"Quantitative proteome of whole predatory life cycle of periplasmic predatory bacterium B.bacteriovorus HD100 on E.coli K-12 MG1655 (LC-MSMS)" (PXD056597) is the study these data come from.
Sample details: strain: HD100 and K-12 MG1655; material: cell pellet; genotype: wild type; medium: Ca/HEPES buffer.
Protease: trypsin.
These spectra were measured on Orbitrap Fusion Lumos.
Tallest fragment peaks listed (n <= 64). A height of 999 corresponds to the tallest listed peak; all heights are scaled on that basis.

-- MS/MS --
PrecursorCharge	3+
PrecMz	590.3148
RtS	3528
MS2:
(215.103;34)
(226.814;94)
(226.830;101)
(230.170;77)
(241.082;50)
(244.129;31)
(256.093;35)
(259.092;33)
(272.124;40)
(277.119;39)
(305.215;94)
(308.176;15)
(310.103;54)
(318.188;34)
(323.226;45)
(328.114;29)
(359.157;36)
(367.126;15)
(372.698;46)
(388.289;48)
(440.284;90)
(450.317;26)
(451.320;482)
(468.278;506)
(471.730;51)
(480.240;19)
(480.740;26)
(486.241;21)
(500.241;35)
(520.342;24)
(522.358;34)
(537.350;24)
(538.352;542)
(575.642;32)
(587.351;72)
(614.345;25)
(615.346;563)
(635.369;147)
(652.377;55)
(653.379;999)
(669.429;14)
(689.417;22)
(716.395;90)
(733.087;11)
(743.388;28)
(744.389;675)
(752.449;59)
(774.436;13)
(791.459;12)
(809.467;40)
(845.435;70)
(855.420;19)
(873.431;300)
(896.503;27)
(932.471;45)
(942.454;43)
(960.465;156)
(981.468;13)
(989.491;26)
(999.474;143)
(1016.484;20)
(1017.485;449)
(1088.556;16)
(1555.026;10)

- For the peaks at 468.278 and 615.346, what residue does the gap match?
  The peaks are 147.068 apart, matching phenylalanine (F) with residue mass 147.068.

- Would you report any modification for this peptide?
  Yes. Modification entry: a TMTpro tag on the N-terminus and a TMTpro tag on K10.

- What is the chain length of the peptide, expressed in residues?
  Its length is 10 residues.

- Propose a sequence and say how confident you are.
  (+304.21)-YFEESGVDSK(+304.21) (almost certain)

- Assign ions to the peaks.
  y1 451.320 | y2 538.352 | y3 653.379 | y4 752.449 | y5 809.467 | y6 896.503 | b1 468.278 | b2 615.346 | b3 744.389 | b4 873.431 | b5 960.465 | b6 1017.485 | y2-H2O 520.342 | y3-H2O 635.369 | y3-H2O++ 318.188 | y5-H2O 791.459 | b4-H2O 855.420 | b5-H2O 942.454 | b6-H2O 999.474 | a1 440.284 | a2 587.351 | a3 716.395 | a4 845.435 | a5 932.471 | a6 989.491 | internal VD 215.103 | internal EE-H2O 241.082 | internal SGV 244.129 | internal EE 259.092 | internal GVD 272.124 | internal FE 277.119 | internal SGVD 359.157 | cleaved tag 305.215

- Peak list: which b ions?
  b1, b2, b3, b4, b5 and b6.

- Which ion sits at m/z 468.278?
  What appears at m/z 468.278 is b1, namely the first residue (Y), charge 1+.

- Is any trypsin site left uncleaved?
  No missed cleavages.

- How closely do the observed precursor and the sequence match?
  From the calculated m/z, 590.3132, an error of +2.8 ppm follows.